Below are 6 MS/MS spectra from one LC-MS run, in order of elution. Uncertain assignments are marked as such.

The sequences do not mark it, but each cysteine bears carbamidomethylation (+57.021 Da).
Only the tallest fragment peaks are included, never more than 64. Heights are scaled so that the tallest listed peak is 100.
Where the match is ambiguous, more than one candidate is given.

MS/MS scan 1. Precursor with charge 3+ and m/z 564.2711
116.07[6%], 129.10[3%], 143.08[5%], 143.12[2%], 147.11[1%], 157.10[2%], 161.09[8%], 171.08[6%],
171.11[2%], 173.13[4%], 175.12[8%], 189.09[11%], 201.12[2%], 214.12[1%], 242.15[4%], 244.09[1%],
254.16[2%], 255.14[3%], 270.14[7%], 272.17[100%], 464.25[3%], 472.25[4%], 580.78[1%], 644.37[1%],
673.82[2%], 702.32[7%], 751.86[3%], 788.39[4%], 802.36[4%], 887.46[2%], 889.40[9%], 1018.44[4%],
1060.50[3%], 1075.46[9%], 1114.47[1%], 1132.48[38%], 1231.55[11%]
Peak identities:
mz,ion
272.17,y2
189.09,b2
175.12,y1
161.09,a2
270.14,b3-H2O
702.32,y14^2+
171.08,b2-H2O
472.25,internal-DTVR
173.13,internal-TV-CO
129.10,internal-VG-CO
751.86,y15^2+
255.14,y2-NH3
254.16,y2-H2O
673.82,y13^2+
157.10,internal-VG
201.12,internal-TV
214.12,internal-VGG
244.09,internal-GGE
580.78,y11^2+
Proposed peptides:
- STVGGESGSADTVRDPR: highly likely

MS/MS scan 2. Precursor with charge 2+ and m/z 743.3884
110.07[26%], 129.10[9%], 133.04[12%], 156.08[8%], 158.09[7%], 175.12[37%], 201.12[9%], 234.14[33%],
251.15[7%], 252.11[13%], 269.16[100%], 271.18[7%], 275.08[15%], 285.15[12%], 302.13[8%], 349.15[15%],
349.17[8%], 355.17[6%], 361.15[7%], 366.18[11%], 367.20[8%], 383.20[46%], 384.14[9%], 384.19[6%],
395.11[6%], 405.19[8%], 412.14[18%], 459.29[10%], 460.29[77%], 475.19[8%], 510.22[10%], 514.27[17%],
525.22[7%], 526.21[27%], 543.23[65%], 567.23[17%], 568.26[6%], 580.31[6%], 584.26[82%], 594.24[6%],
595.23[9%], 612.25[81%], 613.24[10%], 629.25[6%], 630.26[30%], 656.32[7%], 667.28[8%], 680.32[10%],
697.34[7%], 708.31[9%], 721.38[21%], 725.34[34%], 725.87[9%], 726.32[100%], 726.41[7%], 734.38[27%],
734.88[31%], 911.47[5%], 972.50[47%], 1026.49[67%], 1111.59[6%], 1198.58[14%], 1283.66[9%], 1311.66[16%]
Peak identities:
mz,ion
460.29,y4
1026.49,b10
972.50,y9
175.12,y1
734.88,prec-NH3^2+
734.38,prec-H2O^2+
514.27,b5
1311.66,b13
1198.58,b12
1283.66,a13
302.13,internal-SVD
158.09,y1-NH3
271.18,y2-NH3
1111.59,y10-NH3
911.47,b9
Proposed peptides:
- AATNRPNSVDTALR: more likely than not

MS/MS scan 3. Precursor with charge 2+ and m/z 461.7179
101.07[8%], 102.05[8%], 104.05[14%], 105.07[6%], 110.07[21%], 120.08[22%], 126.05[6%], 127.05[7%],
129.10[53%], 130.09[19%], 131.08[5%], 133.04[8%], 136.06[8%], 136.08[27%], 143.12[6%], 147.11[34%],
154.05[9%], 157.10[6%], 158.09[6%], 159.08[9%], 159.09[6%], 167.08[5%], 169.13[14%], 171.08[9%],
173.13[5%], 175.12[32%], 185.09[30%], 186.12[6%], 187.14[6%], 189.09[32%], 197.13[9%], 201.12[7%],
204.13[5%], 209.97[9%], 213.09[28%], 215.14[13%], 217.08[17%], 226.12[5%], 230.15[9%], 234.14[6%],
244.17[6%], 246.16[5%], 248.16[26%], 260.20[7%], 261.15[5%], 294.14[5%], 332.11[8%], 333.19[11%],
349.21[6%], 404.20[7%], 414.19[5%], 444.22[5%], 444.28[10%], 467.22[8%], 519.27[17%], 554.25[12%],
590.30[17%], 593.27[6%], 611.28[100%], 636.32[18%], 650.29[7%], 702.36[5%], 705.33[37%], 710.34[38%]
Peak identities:
mz,ion
611.28,y5
710.34,y6
175.12,y1
185.09,a2
213.09,b2
136.08,imm(Y)
554.25,y4
102.05,imm(E)
467.22,y3
404.20,y7^2+
593.27,y5-H2O
158.09,y1-NH3
294.14,b3-H2O
Proposed peptides:
- DPVGSYER: almost certain

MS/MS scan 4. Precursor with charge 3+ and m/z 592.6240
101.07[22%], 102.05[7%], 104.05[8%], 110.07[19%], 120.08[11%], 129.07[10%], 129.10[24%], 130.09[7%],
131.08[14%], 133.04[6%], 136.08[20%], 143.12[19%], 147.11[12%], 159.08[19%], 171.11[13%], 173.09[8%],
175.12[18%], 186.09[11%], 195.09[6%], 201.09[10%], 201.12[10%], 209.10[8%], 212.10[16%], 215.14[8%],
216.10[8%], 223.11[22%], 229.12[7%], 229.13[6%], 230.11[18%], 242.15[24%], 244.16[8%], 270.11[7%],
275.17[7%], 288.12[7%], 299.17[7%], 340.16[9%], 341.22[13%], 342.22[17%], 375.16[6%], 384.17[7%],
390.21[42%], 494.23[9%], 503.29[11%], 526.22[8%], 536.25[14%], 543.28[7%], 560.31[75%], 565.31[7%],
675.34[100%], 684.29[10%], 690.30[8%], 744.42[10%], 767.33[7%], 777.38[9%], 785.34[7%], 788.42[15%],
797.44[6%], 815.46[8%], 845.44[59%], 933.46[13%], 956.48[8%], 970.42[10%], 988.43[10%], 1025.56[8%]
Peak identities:
mz,ion
675.34,y6
560.31,y5
845.44,y8
390.21,y3
101.07,a2
143.12,internal-GL-CO
159.08,internal-GT
230.11,b3
175.12,y1
212.10,b3-H2O
788.42,y7
131.08,internal-GT-CO
171.11,internal-GL
503.29,y4
186.09,internal-QG
988.43,b11
129.07,b2
201.12,internal-LS
970.42,b11-H2O
684.29,b8-H2O
340.16,b4-H2O
956.48,y9-NH3
526.22,b6-H2O
216.10,internal-SQ
229.12,internal-LD
785.34,b9-H2O
102.05,imm(E)
288.12,internal-EGT
299.17,internal-QGL
270.11,internal-EGT-H2O
Proposed peptides:
- AGTQGEGTTQGLDGLSQR: almost certain

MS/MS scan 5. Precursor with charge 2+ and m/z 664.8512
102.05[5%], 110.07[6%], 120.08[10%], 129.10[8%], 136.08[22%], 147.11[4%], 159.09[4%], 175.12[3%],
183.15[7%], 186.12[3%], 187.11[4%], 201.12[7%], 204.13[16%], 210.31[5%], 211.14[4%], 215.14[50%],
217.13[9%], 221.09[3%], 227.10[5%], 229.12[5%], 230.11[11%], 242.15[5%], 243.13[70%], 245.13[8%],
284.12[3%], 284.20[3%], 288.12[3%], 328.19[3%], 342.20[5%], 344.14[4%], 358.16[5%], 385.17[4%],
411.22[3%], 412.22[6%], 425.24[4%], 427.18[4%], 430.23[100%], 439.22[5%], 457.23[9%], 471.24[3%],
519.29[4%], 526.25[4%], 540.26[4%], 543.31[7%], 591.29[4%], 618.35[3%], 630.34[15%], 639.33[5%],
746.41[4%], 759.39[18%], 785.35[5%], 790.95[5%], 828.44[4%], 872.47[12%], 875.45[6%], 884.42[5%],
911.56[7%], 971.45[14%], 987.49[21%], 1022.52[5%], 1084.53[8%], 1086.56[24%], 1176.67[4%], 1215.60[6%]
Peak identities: nothing assigned
Proposed peptides: unknown

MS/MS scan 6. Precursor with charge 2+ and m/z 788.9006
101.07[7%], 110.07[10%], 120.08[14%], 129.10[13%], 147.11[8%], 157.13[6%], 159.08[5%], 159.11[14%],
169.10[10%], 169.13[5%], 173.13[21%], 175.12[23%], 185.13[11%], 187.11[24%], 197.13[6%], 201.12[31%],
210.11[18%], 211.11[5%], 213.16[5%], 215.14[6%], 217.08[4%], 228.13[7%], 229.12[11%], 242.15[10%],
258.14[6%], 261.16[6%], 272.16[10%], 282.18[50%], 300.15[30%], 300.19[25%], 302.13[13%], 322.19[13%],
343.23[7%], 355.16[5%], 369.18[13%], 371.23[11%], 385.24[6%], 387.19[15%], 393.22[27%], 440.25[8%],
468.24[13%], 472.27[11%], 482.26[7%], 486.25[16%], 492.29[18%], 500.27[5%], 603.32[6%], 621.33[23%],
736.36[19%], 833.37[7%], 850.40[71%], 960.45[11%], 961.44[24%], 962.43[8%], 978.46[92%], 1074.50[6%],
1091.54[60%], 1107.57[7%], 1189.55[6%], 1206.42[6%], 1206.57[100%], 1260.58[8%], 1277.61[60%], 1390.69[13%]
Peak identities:
mz,ion
1206.57,y10
978.46,y8
850.40,y7
1091.54,y9
1277.61,y11
282.18,b3-H2O
201.12,internal-SL
300.15,internal-LAD
393.22,y3
300.19,b3
961.44,y8-NH3
187.11,b2
175.12,y1
621.33,y5
173.13,internal-SL-CO
736.36,y6
492.29,y4
486.25,b5
387.19,internal-SLAD
120.08,imm(F)
159.11,a2
1390.69,y12
468.24,b5-H2O
322.19,y2
185.13,internal-LA
960.45,y8-H2O
229.12,internal-DL
371.23,b4
169.10,b2-H2O
272.16,internal-SLA
242.15,internal-LQ
1260.58,y11-NH3
833.37,y7-NH3
101.07,imm(Q)
343.23,a4
1189.55,y10-NH3
603.32,y5-H2O
157.13,internal-LA-CO
Proposed peptides:
- VSLADLQNDEVAFR: almost certain

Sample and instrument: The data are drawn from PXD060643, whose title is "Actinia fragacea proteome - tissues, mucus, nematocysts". Taxonomy: Actinia fragacea. Recorded for this sample: extract: SDT buffer protein extract, trypsin digest. Peptides were generated by digestion with trypsin. These spectra were measured on Q Exactive HF.